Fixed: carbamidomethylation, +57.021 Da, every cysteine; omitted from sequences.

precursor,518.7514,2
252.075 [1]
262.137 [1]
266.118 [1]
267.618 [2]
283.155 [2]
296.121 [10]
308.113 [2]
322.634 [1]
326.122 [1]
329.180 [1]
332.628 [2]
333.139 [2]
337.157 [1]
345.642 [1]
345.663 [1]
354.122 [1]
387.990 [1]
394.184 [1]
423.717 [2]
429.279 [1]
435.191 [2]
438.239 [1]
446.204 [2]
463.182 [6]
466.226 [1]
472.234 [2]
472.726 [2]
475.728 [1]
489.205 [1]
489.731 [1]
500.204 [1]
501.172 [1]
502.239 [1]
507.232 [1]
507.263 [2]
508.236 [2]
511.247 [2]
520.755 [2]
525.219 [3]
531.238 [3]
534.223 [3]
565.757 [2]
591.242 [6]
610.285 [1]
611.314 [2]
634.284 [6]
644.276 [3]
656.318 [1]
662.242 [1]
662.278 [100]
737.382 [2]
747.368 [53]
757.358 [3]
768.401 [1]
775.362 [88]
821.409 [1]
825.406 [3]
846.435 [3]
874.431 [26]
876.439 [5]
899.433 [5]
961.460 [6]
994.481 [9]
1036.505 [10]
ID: HMGHAGAIVSG
Confidence in the match: 0.99
Mods: none
Elemental formula: C43H69N15O13S
Mass error: -3.6 ppm
Intensity explained: 79%
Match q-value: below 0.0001
Observed mass: 1035.488 Da
Peptide ends: one end was not made by the enzyme
Stretches of unproven order: none
Matched peaks:
ion	m/z
y3	262.137
y9	768.401
y10	899.433
b3	326.122
b4	463.182
b5	534.223
b5^2+	267.618
b6	591.242
b6^2+	296.121
b7	662.278
b8	775.362
b9	874.431
b10	961.460
b3-H2O	308.113
b7-H2O	644.276
b7-H2O^2+	322.634
b8-H2O	757.358
b10-H2O^2+	472.234
a4	435.191
a7	634.284
a8	747.368
a9	846.435
int HAGA	337.157

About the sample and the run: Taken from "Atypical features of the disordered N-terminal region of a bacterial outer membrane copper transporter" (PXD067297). The sample material stems from Caulobacter vibrioides NA1000. Sample conditions: strain: NA1000; medium: PYE. For digestion, trypsin was used. Recorded on timsTOF Pro.